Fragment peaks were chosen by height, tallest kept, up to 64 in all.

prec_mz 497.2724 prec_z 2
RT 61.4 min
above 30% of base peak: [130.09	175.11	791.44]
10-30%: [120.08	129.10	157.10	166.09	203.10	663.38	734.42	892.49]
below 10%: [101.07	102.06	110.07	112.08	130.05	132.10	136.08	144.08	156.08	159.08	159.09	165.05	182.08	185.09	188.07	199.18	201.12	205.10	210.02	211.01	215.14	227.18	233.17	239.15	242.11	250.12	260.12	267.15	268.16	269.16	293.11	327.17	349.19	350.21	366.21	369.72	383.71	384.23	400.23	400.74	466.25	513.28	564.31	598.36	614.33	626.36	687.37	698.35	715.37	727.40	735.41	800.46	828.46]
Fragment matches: 791.44 -> y7 | 175.11 -> a2 | 120.08 -> F immonium | 203.10 -> b2 | 166.09 -> y1 | 663.38 -> y5 | 892.49 -> y8 | 734.42 -> y6 | 564.31 -> y4 | 349.19 -> b7-H2O^2 | 185.09 -> b2-H2O | 159.08 -> int. TG | 715.37 -> b7 | 242.11 -> b3-H2O | 828.46 -> b8 | 384.23 -> int. GAVR | 800.46 -> a8 | 260.12 -> b3 | 698.35 -> b7-NH3
Ranking:
* TTGAVRQ(deam)IF 99%
Modified residues: deamidation on Q7; Chemical formula: C44H72N12O14; Calculated monoisotopic mass: 992.5291 Da; Mass error: +1.2 ppm; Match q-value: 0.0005; Protein match: Myelin proteolipid protein (PLP1, P60201); Position in protein: 93-101; Precursor neutral mass: 992.530 Da; Order not shown by the fragments: R6-Q7

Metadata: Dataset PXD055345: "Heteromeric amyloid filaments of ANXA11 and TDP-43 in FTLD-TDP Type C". Source organism: Homo sapiens. Recorded for this sample: material: prefrontal cortex, sarkosyl-insoluble filament extract; clinical group: FTLD-TDP type C; extract: sarkosyl-insoluble, chymotrypsin digest; fraction: 1. The protease here was chymotrypsin. Acquisition: HCD on Q Exactive Plus.